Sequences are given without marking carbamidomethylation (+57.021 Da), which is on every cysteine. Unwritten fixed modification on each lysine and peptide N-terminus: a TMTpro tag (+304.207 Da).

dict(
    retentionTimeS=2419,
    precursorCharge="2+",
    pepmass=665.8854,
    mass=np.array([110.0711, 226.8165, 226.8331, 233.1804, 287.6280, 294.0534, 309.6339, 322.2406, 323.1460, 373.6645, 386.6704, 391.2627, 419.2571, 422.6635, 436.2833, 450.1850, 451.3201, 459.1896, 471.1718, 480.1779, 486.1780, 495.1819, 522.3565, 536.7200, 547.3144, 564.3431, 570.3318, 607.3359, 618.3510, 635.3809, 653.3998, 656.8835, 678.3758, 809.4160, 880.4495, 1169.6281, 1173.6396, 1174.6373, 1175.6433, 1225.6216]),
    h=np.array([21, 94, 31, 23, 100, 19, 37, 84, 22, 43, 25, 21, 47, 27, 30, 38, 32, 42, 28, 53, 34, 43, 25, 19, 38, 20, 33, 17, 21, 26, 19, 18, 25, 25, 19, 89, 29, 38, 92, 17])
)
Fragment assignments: 451.3201 is y(1), 522.3565 is y(2), 607.3359 is b(4), 653.3998 is y(3), 656.8835 is p-H2O++, 678.3758 is b(5), 809.4160 is b(6), 880.4495 is b(7)
Peptide: GASSAMAK
How sure: 90%
Lower-ranked matches: none found
Mods: only the fixed ones | Molecular formula: C44[13C]14H101N11[15N]4O17S | Calculated mass: 1329.7572 Da | Share of listed intensity explained: 12% | Neutral mass: 1329.756 Da | Residues whose order the peaks leave open: G1-S4

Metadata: Digest: trypsin. These spectra were measured on Orbitrap Fusion Lumos.